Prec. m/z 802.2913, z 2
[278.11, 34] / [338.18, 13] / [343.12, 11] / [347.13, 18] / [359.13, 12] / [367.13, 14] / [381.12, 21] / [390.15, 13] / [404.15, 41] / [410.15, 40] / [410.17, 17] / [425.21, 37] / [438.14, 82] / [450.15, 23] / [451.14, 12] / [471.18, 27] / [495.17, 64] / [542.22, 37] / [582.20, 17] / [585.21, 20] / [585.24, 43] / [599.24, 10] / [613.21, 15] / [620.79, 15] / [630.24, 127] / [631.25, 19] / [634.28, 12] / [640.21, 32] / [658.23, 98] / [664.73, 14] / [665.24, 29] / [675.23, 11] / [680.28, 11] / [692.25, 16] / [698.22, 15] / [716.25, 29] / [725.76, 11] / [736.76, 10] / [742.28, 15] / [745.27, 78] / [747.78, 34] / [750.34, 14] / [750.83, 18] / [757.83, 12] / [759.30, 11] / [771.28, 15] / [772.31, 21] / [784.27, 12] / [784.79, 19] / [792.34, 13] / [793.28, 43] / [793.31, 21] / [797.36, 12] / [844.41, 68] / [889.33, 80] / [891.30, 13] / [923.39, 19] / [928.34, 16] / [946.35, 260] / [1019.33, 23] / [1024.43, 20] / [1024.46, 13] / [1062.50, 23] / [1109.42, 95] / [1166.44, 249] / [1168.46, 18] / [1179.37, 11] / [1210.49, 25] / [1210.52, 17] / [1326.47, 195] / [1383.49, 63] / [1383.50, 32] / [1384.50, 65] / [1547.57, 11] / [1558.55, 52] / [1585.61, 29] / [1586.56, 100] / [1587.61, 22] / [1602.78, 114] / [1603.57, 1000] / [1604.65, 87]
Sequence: (cam)-YGC(cam)GYGSGC(cam)C(cam)SYR - 85% or something unlisted - 15%
PTMs: carbamidomethylation on the N-terminus, carbamidomethylation on C3, carbamidomethylation on C9 and carbamidomethylation on C10
Elemental formula: C64H90N20O23S3
Calculated monoisotopic mass: 1602.5650 Da
Mass error: +1.9 ppm
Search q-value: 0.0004
Order not shown by the fragments: S7-G8, Y12-R13
Fragment assignments: b2 (278.11); y2 (338.18); internal C(cam)GY (381.12); a3 (410.15); y3 (425.21); b3 (438.14); b4 (495.17); y4 (585.24); a5 (630.24); b5-H2O (640.21); b5 (658.23); y12²⁺ (692.25); y5 (745.27); b7-H2O (784.27); parent-H2O²⁺ (793.28); y7 (889.33); y8-H2O (928.34); y8 (946.35); b9 (1019.33); y9 (1109.42); y10 (1166.44); b10 (1179.37); y11 (1326.47); y12 (1383.49); y12 isotope (1384.50); parent (1603.57)

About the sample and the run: Origin (species): Mus musculus. Sample conditions: material: bone marrow myeloma cells; treatment: immunoprecipitation with anti-YBX1 antibody; extract: YBX1 immunoprecipitate, in-gel trypsin digest. Enzyme used for proteolysis: trypsin. Instrument: Q Exactive HF; fragmentation: CID.